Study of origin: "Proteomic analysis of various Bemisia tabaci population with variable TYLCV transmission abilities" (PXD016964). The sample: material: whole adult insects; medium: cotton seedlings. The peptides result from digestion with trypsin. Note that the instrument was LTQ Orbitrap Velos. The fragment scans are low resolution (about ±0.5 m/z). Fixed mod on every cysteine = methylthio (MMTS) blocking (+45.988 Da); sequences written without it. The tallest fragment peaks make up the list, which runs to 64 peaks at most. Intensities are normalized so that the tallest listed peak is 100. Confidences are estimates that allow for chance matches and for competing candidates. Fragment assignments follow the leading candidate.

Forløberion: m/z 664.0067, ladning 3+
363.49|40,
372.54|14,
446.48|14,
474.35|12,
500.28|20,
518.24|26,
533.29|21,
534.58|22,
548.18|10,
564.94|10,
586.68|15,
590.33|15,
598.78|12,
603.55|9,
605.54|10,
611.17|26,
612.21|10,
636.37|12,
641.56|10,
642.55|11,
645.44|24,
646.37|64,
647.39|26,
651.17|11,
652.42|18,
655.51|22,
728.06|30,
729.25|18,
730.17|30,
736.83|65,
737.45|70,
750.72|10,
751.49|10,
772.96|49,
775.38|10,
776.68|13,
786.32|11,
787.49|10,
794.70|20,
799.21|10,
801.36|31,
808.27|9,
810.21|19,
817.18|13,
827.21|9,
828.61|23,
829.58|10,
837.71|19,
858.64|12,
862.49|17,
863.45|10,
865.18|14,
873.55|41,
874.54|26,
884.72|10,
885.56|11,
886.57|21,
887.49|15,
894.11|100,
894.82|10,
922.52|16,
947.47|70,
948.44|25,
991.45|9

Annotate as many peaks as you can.
533.29 → y5
646.37 → y6 +I
775.38 → y7 +E
862.49 → y8 +S
991.45 → y9 +E
736.83 → y14++
801.36 → y15++ +Q
518.24 → b4
886.57 → b8
564.94 → b10++ +LE
772.96 → b14++
837.71 → b15++ +E
894.11 → b16++ +I
500.28 → b9++ or b4-H2O
647.39 → y6 isotope
863.45 → y8 isotope
887.49 → b8 isotope

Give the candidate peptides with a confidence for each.
EFLQPGDVLESEISEIGK (almost certain)

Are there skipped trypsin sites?
Missed cleavages: none.

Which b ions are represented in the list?
b4, b8, b10, b14, b15 and b16.